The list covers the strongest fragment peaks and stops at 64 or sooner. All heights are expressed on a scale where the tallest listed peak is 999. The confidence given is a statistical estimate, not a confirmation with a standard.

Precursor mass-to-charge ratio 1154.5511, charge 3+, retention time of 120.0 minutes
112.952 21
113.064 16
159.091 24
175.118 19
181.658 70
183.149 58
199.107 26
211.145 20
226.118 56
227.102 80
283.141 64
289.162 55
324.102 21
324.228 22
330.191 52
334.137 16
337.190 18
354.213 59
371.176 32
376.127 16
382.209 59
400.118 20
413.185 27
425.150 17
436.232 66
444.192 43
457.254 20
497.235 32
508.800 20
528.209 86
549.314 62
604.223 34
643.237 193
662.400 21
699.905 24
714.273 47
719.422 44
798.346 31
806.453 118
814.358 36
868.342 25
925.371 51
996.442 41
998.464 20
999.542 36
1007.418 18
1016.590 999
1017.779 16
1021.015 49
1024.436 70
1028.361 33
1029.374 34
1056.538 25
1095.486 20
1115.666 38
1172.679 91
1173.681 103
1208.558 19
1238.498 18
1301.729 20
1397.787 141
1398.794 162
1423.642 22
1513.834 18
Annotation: 175.118 -> y1 +R, 289.162 -> y3 +GG, 436.232 -> y4 +F, 549.314 -> y5 +L, 662.400 -> y6 +I, 719.422 -> y7 +G, 806.453 -> y8 +S, 1016.590 -> y10 +PI, 508.800 -> y10^2+, 1115.666 -> y11 +V, 1172.679 -> y12 +G, 1397.787 -> y14 +PQ, 324.102 -> b2 +YC(+57.02), 425.150 -> b3 +T, 868.342 -> b7, 1028.361 -> b8 +C(+57.02), 1238.498 -> b10 +PI, 183.149 -> internal PI-28, 199.107 -> internal TP, 211.145 -> internal PI, 226.118 -> internal PQ, 227.102 -> internal PE, 283.141 -> internal PQG, 324.228 -> internal PIL, 371.176 -> internal C(+57.02)PI, 376.127 -> internal SQC(+57.02), 382.209 -> internal PQGV, 413.185 -> internal PEW, 444.192 -> internal PMSQ, 528.209 -> internal PEWD, 604.223 -> internal PMSQC(+57.02), 643.237 -> internal PEWDD, 159.091 -> W immonium, 1029.374 -> b8 isotope, 1173.681 -> y12 isotope, 1398.794 -> y14 isotope
Candidates, best first: {"YC(+57.02)TPMSQC(+57.02)PILAPEWDDPQGVPISGILFGGR": "near certain"}
Modifications: carbamidomethylation on C2 and carbamidomethylation on C8; Chemical formula: C154H233N39O46S3; Explained intensity: 77%; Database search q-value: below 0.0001; Protein match: Phosphoenolpyruvate carboxykinase [GTP] (pckG, P9WIH3); Species: Mycobacterium tuberculosis; Precursor neutral mass: 3460.631 Da; Residues the ladder does not order: Y1-C2, P4-Q7, P9-I10, L11-D17, P18-Q19, P22-I23

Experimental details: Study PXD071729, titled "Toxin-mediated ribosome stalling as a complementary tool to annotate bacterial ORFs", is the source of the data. The sample was obtained from Mycobacterium tuberculosis H37Rv. Proteins were subjected to digestion with trypsin. Instrument used: Orbitrap Eclipse.